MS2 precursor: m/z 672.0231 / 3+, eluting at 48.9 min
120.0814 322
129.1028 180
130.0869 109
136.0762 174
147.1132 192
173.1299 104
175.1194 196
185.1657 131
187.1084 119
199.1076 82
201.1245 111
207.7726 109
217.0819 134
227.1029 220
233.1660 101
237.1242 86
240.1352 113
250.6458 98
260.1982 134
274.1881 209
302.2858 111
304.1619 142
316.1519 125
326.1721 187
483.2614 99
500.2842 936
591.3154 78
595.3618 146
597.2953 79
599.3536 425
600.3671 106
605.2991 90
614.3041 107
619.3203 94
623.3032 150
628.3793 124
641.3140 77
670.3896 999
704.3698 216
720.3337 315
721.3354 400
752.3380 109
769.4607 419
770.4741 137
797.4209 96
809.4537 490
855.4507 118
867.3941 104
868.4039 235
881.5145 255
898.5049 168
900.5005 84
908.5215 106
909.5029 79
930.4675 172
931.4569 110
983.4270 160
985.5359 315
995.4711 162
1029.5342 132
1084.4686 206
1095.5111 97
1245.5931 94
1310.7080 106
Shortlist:
  VSEM(ox)KLPEVSEVAVPEVR, 99%
Theoretical neutral mass: 2013.0452 Da
Precursor error: +1.1 ppm
Bonds covered: 12 of 17
From protein: Periaxin (PRX, Q9BXM0)
Protein's organism: Homo sapiens
Measured neutral mass: 2013.047 Da
Interpreted peaks: 175.1194 (y_1+), 274.1881 (y_2+), 500.2842 (y_4+), 250.6458 (y_4++), 599.3536 (y_5+), 670.3896 (y_6+), 769.4607 (y_7+), 898.5049 (y_8+), 985.5359 (y_9+), 1310.7080 (y_12+), 187.1084 (b_2+), 316.1519 (b_3+), 704.3698 (b_6+), 930.4675 (b_8+), 1029.5342 (b_9+), 623.3032 (b_11++), 483.2614 (y_4-NH3+), 614.3041 (b_11-H2O++), 797.4209 (b_15-H2O++), 199.1076 (internal PE-CO), 217.0819 (internal SE), 227.1029 (internal PE), 326.1721 (internal PEV), 641.3140 (internal PEVSEV)

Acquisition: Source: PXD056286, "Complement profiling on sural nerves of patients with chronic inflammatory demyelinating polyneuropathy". Origin (species): Homo sapiens. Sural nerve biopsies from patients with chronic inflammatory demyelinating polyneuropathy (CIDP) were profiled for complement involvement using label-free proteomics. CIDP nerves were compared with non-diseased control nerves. Sample details: material: sural nerve. Protein cleavage by trypsin. Spectra were recorded on Q Exactive HF using HCD fragmentation.